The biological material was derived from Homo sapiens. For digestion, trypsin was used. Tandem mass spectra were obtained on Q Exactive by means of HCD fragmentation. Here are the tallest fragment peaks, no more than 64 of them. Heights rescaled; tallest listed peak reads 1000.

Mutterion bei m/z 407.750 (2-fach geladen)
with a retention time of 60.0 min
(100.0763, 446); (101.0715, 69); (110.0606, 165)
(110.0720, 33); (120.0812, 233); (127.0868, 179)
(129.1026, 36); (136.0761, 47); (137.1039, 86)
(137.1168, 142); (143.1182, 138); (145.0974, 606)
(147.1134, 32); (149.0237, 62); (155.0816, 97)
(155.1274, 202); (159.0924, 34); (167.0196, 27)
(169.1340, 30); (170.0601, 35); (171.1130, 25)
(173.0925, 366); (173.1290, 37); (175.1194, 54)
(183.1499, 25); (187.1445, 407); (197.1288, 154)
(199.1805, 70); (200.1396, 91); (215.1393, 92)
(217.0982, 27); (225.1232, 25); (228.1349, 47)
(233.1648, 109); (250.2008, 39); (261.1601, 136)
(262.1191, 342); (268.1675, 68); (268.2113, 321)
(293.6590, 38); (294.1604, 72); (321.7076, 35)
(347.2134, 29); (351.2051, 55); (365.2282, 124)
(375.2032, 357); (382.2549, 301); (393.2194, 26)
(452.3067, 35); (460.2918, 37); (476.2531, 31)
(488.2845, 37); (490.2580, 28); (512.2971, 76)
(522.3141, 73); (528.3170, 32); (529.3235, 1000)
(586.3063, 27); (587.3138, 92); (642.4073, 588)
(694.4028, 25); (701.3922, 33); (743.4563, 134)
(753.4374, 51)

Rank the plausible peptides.
ATIFNLK(+8.01)
How sure: confident
Not ruled out: none

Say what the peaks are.
120.0812	immonium F
137.1168	y1-H2O
145.0974	a2
155.0816	b2-H2O
155.1274	y1
173.0925	b2
187.1445	TI-CO internal
197.1288	TI-H2O internal
200.1396	NL-CO internal
215.1393	TI internal
228.1349	NL internal
233.1648	IF-CO internal
250.2008	y2-H2O
261.1601	IF internal
262.1191	FN internal
268.1675	b3-H2O
268.2113	y2
321.7076	y5^2
365.2282	y3-NH3
375.2032	IFN internal
382.2549	y3
476.2531	TIFN internal
488.2845	IFNL internal
512.2971	y4-NH3
529.3235	y4
642.4073	y5
743.4563	y6

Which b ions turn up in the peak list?
b2.

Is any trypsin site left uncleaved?
Count: 0.